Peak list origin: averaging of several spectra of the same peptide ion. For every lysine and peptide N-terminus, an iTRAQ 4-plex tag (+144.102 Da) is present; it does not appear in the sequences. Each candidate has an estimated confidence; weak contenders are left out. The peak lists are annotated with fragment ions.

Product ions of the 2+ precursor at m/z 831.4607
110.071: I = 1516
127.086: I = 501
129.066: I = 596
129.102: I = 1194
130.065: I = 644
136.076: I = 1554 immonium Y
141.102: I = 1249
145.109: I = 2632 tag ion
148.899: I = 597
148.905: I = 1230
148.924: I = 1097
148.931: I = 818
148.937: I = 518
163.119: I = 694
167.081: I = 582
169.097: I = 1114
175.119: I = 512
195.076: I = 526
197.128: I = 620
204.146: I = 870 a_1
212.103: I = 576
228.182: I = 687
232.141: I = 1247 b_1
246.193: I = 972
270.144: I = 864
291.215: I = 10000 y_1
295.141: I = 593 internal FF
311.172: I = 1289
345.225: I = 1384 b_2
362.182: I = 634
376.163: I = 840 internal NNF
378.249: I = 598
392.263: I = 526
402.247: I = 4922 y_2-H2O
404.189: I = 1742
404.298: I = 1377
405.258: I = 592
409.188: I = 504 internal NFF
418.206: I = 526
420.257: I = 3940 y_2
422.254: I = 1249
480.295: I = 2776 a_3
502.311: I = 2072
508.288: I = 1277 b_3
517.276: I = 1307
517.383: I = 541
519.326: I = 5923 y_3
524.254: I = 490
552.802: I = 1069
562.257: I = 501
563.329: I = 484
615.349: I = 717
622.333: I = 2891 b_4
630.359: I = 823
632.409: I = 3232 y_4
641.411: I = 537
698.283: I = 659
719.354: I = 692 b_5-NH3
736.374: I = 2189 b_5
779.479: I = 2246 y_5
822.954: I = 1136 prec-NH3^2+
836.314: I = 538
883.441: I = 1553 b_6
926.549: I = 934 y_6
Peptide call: SLYNNFFIVEK (confidence 99%)
Modifications: only the fixed ones; Theoretical neutral mass: 1660.9068 Da; Matched intensity: 60%

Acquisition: Species sampled: Plasmodium falciparum. Fragmentation technique: HCD.